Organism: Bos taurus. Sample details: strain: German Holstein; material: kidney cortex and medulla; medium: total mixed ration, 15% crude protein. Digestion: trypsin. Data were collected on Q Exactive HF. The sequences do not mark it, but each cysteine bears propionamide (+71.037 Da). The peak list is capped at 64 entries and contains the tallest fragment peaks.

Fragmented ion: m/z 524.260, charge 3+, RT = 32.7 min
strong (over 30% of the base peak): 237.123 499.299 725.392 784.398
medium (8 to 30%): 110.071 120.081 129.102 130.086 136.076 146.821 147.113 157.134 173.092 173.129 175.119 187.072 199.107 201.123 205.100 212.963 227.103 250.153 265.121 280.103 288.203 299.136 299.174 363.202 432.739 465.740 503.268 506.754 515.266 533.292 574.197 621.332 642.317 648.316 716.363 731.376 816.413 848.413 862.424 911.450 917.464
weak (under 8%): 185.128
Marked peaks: 173.092 = b2; 175.119 = y1; 250.153 = y4++; 363.202 = y6++; 499.299 = y4; 642.317 = b7-H2O; 725.392 = y6; 911.450 = y8
Call: ATSSALEGEPEPQVR
Reliability: 0.90
PTMs: none
Monoisotopic mass: 1569.7635 Da
Share of listed intensity explained: 31%
Bond coverage: 5 of 14
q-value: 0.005
Taxon: Bos taurus
Precursor neutral mass: 1569.758 Da
Residues whose order the peaks leave open: A1-T2, S3-E7, G8-E9, P10-E11, P12-V14